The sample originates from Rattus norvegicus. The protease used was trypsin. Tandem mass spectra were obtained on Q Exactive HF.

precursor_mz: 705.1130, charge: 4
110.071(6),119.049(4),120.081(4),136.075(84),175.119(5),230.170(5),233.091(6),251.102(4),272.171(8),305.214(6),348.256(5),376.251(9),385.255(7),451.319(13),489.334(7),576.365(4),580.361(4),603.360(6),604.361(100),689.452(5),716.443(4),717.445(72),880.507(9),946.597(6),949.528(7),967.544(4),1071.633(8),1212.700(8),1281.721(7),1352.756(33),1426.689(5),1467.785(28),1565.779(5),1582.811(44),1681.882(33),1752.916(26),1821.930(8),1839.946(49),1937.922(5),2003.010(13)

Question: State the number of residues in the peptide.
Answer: 19 residues long.

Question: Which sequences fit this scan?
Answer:
* [+304.2071]-ALDIYSAVDDAS[+79.9663]HEK[+304.2071]ELPR	99%

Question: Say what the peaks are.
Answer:
110.071 → imm H
136.075 → imm Y
175.119 → y1+
233.091 → YS-H2O internal
251.102 → YS internal
272.171 → y2+
305.214 → whole tag
348.256 → a1+
376.251 → b1+
385.255 → y3+
489.334 → b2+
576.365 → a3+
604.361 → b3+
689.452 → a4+
717.445 → b4+
880.507 → b5+
946.597 → y5+
949.528 → b6-H2O+
967.544 → b6+
1212.700 → y7+
1281.721 → y8-H3PO4+
1352.756 → y9-H3PO4+
1467.785 → y10-H3PO4+
1582.811 → y11-H3PO4+
1681.882 → y12-H3PO4+
1752.916 → y13-H3PO4+
1839.946 → y14-H3PO4+
1937.922 → y14+
2003.010 → y15-H3PO4+

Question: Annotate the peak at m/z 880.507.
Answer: Assignment for m/z 880.507: b5+, i.e. the first 5 residues (ALDIY), charge 1+.